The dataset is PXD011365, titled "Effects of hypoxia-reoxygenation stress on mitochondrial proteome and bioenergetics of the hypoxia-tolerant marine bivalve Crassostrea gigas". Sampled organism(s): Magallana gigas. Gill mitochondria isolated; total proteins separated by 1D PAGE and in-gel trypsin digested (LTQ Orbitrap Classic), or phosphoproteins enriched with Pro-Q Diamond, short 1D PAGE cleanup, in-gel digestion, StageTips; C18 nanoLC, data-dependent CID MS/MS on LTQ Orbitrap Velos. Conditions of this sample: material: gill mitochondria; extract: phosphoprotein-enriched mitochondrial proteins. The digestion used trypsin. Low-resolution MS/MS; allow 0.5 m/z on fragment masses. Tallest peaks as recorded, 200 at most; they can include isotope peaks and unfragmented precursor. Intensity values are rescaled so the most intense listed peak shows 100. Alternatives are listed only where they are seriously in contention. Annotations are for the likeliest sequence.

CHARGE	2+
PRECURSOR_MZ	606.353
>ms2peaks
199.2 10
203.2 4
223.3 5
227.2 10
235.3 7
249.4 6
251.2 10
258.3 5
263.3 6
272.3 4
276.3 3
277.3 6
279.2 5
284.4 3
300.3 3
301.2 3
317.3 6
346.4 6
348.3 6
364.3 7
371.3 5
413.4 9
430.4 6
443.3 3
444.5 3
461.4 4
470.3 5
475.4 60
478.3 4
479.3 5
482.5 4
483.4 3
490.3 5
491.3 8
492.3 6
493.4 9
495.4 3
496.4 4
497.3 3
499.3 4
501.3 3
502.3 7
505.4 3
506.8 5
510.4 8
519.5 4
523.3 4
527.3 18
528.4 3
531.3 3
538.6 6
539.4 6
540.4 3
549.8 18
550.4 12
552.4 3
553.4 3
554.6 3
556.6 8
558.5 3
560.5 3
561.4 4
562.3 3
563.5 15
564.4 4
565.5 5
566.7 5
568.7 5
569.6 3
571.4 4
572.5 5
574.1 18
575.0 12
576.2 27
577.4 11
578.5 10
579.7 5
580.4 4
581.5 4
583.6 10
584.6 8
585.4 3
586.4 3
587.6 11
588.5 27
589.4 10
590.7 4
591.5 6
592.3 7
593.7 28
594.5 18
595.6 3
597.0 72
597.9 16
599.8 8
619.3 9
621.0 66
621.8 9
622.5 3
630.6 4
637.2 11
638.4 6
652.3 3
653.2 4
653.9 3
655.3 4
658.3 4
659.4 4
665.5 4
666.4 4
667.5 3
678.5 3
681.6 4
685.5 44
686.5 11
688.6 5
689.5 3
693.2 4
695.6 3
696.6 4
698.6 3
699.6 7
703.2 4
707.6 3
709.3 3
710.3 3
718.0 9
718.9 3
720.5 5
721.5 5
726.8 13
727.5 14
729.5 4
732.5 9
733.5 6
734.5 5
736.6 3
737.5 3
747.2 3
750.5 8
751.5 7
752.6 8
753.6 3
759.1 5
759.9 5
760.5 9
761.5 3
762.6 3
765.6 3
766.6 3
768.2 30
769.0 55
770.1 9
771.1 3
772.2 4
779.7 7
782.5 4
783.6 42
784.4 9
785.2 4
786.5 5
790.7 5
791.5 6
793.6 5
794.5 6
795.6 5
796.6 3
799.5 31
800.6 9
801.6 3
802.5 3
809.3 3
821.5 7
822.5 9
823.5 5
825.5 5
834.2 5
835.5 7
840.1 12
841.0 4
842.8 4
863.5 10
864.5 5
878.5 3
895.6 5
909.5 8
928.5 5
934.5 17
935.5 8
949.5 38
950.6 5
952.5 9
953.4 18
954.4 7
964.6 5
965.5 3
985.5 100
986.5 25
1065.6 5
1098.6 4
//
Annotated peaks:
317.3: y3
430.4: y4
588.5: y6
685.5: y7
799.5: y8
928.5: y9
985.5: y10
493.4: y10++
1098.6: y11
227.2: b2
527.3: b5
895.6: b9
952.5: b10
878.5: b9-NH3
934.5: b10-H2O
199.2: a2
499.3: a5
413.4: b4 or y4-NH3
597.0: parent-H2O++
528.4: b5 isotope
589.4: y6 isotope
686.5: y7 isotope
800.6: y8 isotope
986.5: y10 isotope
Leading candidate: ILGENPGTIGLK (confidence 0.99)
Mods: none
Cleavages seen: 9 of 11
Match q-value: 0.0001
Protein: Iron-sulfur cluster assembly 1 homolog, mitochondrial (CGI_10014646, K1P9S4)
Protein positions: 37-48